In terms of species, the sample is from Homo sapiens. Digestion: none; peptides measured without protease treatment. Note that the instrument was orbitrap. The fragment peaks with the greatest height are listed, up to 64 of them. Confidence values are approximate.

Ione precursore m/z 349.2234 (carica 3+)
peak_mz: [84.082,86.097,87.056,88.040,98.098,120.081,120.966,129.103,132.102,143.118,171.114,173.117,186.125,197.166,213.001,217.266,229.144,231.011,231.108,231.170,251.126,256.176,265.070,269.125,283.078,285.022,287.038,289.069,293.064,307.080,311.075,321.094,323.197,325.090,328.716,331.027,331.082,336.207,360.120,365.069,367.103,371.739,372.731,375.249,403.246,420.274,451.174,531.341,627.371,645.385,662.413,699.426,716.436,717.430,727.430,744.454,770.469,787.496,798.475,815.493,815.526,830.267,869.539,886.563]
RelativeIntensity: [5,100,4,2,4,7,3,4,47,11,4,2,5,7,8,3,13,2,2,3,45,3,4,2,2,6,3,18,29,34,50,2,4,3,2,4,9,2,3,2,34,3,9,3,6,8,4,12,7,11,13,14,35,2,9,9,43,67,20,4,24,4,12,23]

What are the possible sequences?
RVFKNVAVI (prob. 99%)

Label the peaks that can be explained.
{"imm. K-NH3": 84.082, "imm. L/I": 86.097, "imm. N": 87.056, "imm. F": 120.081, "y(1)": 132.102, "y(2)": 231.170, "b(2)": 256.176, "b(5)²⁺": 323.197, "b(6)²⁺": 372.731, "a(3)": 375.249, "b(3)": 403.246, "b(4)": 531.341, "b(5)-H2O": 627.371, "b(5)": 645.385, "b(6)-NH3": 727.430, "b(6)": 744.454, "a(7)": 787.496, "b(7)": 815.493}